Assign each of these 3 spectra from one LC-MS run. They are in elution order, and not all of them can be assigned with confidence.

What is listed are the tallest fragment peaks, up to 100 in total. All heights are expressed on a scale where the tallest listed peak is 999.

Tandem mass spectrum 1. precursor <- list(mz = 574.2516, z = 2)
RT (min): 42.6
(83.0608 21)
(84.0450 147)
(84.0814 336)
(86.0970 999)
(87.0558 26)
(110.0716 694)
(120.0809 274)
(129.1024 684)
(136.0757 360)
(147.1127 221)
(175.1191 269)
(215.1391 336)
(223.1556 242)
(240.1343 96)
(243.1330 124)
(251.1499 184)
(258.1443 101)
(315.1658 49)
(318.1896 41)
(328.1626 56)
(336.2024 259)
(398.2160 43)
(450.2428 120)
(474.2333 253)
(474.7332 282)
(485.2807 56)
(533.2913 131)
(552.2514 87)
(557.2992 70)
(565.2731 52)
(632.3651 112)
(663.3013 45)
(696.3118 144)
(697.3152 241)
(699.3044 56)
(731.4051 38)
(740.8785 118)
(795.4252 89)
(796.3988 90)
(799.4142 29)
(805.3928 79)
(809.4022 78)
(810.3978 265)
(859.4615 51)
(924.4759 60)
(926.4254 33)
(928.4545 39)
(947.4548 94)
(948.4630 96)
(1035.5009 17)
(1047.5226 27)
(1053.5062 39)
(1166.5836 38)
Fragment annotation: none
Likeliest peptide: no confident match
Some peaks fit a peptide that may have been co-isolated: LEGKELEEYVEKEK (3+, m/z 574.96): y1 147.1127, b2 243.1330, y4 533.2913, y5 632.3651, y6 795.4252, b7 799.4142, y8 1053.5062

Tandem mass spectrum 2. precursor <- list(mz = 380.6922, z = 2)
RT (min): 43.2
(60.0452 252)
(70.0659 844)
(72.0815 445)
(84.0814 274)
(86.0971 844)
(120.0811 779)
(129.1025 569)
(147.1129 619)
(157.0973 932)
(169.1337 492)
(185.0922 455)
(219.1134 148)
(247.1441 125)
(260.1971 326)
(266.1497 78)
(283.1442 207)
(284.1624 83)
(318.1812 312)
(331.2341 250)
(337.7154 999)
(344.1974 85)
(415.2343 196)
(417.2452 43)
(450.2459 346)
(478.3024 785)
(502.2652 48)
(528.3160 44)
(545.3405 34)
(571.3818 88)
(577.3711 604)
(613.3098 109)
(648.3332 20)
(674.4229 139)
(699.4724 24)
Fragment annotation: none
Likeliest peptide: no confident match
Some peaks fit a peptide that may have been co-isolated: SPVFALK (2+, m/z 381.23): y1 147.1129, b2 185.0922, y2 260.1971, b3 284.1624, y3 331.2341, y4 478.3024, b5 502.2652, y5 577.3711, y6 674.4229

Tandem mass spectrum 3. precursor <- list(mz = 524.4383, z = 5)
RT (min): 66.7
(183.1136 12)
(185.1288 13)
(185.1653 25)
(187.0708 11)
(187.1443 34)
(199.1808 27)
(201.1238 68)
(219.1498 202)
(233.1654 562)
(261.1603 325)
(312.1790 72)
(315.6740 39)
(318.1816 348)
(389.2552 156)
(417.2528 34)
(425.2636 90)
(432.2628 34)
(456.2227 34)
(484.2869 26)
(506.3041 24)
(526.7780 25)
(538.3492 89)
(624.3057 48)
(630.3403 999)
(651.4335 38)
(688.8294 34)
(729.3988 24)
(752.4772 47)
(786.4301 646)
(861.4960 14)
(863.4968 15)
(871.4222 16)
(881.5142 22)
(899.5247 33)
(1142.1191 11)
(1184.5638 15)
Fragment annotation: none
Likeliest peptide: not identified

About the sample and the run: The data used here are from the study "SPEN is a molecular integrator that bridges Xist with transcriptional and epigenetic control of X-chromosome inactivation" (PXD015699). Taxonomy: Mus musculus. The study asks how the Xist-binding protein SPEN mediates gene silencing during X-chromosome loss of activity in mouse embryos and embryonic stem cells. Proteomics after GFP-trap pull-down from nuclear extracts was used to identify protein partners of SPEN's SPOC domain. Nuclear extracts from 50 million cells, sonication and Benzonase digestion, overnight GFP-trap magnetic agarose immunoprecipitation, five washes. Sample details: material: nuclear extract; extract: GFP-trap immunoprecipitate. Proteins were cut into peptides with trypsin. Recorded with HCD fragmentation (instrument: Q Exactive HF-X).